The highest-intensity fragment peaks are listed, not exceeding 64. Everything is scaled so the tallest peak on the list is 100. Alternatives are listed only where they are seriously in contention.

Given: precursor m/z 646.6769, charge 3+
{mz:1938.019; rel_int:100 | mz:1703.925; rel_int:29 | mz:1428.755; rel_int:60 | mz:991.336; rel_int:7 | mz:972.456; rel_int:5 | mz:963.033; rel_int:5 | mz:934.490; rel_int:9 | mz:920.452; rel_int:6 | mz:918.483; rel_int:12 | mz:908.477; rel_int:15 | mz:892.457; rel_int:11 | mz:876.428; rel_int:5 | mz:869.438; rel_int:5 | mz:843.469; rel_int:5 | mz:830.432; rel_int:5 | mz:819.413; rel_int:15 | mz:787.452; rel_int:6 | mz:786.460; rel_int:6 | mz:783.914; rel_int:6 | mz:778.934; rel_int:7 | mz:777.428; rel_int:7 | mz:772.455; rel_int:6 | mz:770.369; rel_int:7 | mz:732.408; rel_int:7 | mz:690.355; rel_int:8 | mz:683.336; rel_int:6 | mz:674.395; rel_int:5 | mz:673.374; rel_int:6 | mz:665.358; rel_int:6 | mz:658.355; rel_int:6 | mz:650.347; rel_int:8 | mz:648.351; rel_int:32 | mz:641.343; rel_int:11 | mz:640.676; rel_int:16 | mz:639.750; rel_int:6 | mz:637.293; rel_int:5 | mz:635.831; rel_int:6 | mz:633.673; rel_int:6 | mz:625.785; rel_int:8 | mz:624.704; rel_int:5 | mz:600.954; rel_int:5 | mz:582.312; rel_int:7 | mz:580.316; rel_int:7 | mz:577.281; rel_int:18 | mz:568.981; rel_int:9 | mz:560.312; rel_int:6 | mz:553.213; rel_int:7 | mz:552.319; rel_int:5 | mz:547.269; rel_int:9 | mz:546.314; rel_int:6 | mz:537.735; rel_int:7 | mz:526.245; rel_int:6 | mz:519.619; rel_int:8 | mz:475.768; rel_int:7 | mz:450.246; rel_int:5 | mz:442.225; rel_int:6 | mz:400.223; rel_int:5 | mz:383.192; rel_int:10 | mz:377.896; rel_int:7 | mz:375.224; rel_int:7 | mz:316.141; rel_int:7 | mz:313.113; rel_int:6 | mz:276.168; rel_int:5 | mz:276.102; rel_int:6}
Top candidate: AYFKPGIDKVEISDLDK
Confidence: firm
Other candidates: none found
Mass error: -3.0 ppm
Share of listed intensity explained: 49%
Bond coverage: 10 of 16
Protein's organism: Flavobacterium johnsoniae
Termini: one end was not made by the enzyme
Labelled peaks:
1938.019	p
1428.755	y13
1703.925	y15
577.281	y5
640.676	p-H2O^3
819.413	y7
918.483	y8
892.457	b8
383.192	internal-PGID
690.355	y6
519.619	y14^3
777.428	b7
778.934	y14^2
375.224	y3
560.312	b10^2
830.432	b15-NH3^2
843.469	y15-H2O^2

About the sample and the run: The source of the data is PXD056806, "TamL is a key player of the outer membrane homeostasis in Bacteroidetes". The sample originates from Flavobacterium johnsoniae. The sample: medium: CYE medium. Peptides were produced with trypsin as the protease. The mass spectrometer was timsTOF Pro.